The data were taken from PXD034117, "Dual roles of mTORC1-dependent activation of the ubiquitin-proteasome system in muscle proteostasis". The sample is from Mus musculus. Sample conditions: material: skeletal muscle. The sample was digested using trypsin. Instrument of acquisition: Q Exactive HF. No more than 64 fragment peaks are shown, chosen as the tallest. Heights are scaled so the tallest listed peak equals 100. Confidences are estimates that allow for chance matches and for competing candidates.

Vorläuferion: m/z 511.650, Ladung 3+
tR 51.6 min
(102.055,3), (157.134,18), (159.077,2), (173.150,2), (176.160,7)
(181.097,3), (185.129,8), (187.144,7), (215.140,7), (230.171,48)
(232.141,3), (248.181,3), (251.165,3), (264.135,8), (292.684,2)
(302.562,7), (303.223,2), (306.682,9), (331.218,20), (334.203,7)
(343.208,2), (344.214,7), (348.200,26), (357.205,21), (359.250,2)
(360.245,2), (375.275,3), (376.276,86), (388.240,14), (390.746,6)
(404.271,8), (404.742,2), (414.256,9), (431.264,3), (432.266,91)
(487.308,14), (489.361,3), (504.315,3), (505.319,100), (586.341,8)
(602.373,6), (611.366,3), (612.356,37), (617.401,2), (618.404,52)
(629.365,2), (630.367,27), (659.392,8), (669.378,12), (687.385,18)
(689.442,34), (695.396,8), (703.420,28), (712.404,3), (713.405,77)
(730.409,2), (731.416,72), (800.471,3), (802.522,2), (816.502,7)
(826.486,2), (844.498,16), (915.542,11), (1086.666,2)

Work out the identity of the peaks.
376.28  y1 +K(tmt)
505.32  y2 +E
618.40  y3 +L
689.44  y4 +A
802.52  y5 +L
331.22  b1 +(tmt)-T
432.27  b2 +T
630.37  b4 +PT
731.42  b5 +T
844.50  b6 +L
915.54  b7 +A
359.25  y1-17
487.31  y2-18
414.26  b2-18
612.36  b4-18
713.41  b5-18
826.49  b6-18
303.22  a1
404.27  a2
602.37  a4
703.42  a5
816.50  a6
157.13  internal LA-28
185.13  internal LA
187.14  internal TL-28
215.14  internal TL
102.06  immonium E
230.17  whole tag

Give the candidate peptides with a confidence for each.
  (tmt)-TTPTTLALEK(tmt), probability 99%

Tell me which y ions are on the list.
y1, y2, y3, y4 and y5.